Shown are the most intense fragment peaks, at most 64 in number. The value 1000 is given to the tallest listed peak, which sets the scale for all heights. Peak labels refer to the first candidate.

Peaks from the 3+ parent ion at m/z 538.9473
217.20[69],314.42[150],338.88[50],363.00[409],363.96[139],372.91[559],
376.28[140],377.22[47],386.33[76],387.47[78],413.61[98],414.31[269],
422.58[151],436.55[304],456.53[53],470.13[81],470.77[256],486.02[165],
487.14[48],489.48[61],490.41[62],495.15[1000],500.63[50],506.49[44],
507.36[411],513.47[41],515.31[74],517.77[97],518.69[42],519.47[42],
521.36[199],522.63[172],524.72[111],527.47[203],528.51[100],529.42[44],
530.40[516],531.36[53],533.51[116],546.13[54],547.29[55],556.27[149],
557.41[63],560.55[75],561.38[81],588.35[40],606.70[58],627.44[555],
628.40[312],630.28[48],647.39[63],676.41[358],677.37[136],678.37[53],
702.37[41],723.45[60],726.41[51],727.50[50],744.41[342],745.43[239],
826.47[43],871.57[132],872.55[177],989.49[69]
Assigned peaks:
- b4++, 314.42
- b5++, 363.00
- y6++, 372.91
- y3, 386.33
- b6++, 436.55
- y8-H2O++, 486.02
- y8++, 495.15
- y9-H2O++, 521.36
- y9++, 530.40
- b3, 556.27
- b3 isotope, 557.41
- b4, 627.44
- y5-NH3, 630.28
- y5, 647.39
- y6-H2O, 726.41
- y6, 744.41
- b6, 871.57
Candidate sequences:
  (+229.16)-TPQAPFPTC(+57.02)PNR (prob. 99%)
Molecular formula: C68[13C]4H112N19[15N]O20S
Calculated mass: 1613.8187 Da
Explained intensity: 48%
Cleavages seen: 6 of 11
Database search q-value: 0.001
From protein: Zinc finger and BTB domain-containing protein 21 (ZBTB21, Q9ULJ3)
Taxon: Homo sapiens

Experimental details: Organism(s): Homo sapiens. Sample details: run type: fraction series; strain: Jurkat; material: cells; health: T-cell acute lymphoblastic leukemia cell line; time: 4 hours; tmt channels: vehicle (DMSO) x3, ALV1 1 µM, ALV2 1 µM; fraction: 11. Digestion protease: trypsin. Mass spectrometer Orbitrap Fusion Lumos, fragmentation CID. Expect fragment mass errors of up to 0.5 m/z.